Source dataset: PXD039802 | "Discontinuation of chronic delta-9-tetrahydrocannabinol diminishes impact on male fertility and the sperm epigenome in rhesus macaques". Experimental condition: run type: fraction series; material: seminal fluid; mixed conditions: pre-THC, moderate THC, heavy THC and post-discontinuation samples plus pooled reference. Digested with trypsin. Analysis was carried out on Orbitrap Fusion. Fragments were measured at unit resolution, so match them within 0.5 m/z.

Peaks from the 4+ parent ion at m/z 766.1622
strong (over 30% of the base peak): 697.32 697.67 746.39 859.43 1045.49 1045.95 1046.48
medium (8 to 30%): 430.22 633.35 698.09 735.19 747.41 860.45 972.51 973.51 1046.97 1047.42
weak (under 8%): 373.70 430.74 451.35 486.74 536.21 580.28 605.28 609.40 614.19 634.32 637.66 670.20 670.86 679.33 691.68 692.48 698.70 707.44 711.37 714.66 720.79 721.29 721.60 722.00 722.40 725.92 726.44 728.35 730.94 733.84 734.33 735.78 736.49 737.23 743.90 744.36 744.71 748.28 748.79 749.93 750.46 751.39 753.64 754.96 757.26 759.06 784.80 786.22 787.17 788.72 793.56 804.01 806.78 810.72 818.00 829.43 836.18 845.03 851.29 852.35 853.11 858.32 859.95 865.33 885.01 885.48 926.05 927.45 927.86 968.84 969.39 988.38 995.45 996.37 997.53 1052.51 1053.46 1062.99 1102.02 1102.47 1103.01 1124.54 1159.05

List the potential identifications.
1. (+304.21)-QAELLLPGAEFHHYVGGPTETHVVR - 99%

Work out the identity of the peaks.
b5 2+: 430.22
b3: 633.35
b3 M+1: 634.32
y19 3+: 697.67
y20 3+ or b18-H2O 3+: 735.19
b4: 746.39
b4 M+1: 747.41
b5: 859.43
b6: 972.51
b6 M+1: 973.51
y9: 995.45
y19 2+: 1045.95

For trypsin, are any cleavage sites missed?
Missed sites: 0.